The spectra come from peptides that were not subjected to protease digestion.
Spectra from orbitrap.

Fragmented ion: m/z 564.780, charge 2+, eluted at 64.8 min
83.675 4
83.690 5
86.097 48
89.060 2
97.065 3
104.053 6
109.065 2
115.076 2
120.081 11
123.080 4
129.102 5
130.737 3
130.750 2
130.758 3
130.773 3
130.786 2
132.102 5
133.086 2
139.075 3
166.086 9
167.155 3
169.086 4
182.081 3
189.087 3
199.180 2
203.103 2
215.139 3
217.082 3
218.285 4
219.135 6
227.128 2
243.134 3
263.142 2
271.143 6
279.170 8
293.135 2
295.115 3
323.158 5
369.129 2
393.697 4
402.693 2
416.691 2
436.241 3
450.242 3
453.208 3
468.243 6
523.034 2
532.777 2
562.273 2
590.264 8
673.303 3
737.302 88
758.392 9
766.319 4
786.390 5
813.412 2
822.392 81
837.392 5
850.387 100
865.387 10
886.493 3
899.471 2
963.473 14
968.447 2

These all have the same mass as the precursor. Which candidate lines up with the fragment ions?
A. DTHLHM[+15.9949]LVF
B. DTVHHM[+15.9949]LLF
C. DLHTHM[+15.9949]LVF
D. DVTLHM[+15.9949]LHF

B (DTVHHM[+15.9949]LLF). Totals of matched b and y ions: 3 for A, 9 for B, 2 for C and 3 for D.

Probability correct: 0.99
Fragment ions:
850.387,b_7
737.302,b_6
822.392,a_7
86.097,imm L/I
963.473,b_8
120.081,imm F
166.086,y_1
279.170,y_2
590.264,b_5
104.053,imm M
786.390,b_7-CH4SO
189.087,a_2
673.303,b_6-CH4SO
217.082,b_2
453.208,b_4
813.412,y_6
899.471,b_8-CH4SO
532.777,parent-CH4SO++
562.273,a_5
416.691,b_7-H2O++